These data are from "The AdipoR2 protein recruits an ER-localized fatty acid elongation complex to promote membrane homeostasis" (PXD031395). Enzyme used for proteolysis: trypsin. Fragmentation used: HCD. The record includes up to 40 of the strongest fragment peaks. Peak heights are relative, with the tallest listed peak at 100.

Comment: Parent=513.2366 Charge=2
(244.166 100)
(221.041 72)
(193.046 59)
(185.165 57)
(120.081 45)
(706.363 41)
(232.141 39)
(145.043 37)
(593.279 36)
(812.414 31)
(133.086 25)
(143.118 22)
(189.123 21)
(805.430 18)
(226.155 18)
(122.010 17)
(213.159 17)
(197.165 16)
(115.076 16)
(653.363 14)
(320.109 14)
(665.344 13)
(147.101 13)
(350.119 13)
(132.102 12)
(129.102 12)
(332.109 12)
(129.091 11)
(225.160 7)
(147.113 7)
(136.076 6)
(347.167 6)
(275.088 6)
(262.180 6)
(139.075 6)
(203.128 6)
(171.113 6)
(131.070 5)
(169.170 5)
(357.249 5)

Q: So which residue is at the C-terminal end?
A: That is lysine (K).

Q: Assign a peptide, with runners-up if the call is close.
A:
* C[+45.9877]AVLSC[+45.9877]LPK: confident, 99%

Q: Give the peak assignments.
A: 244.166: y2, 221.041: b2, 193.046: a2, 185.165: int(VL-CO), 706.363: y6, 593.279: y5, 143.118: int(AV-CO), 805.430: y7, 226.155: y2-H2O, 122.010: a1, 213.159: int(VL), 320.109: b3, 350.119: int(LSC[+45.9877]), 129.102: y1-H2O, 332.109: int(LSC[+45.9877]-H2O), 147.113: y1, 171.113: int(AV), 357.249: y3

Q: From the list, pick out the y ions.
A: y1, y2, y3, y5, y6 and y7.

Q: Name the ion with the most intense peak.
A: The peak at m/z 244.166 belongs to y2, i.e. the last 2 residues (PK), charge 1+.

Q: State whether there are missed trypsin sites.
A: Count: 0.

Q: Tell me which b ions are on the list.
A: b2 and b3.